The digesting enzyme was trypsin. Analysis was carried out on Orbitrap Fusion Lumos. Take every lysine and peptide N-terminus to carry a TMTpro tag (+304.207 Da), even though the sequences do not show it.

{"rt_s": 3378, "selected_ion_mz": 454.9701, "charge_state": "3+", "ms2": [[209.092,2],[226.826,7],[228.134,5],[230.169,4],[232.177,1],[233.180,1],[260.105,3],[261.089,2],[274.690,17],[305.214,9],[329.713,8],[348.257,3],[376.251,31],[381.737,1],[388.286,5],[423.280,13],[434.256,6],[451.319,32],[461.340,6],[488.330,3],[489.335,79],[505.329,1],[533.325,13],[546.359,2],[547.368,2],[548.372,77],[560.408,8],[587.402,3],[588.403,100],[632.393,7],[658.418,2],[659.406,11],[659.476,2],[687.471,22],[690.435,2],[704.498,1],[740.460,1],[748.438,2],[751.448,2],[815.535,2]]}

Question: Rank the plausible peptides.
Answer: AIVVQPK 85% / ALVVQPK 10%

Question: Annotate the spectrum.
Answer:
* 228.134 = int. VQ
* 274.690 = y2 2+
* 305.214 = whole tag
* 348.257 = a1
* 376.251 = b1
* 451.319 = y1
* 461.340 = a2
* 489.335 = b2
* 548.372 = y2
* 560.408 = a3
* 588.403 = b3
* 658.418 = y3-H2O
* 659.406 = y3-NH3
* 659.476 = a4
* 687.471 = b4
* 815.535 = b5

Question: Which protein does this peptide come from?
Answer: DUF3108 domain-containing protein (Bd1501, Q6MMX2), residues 324 to 330.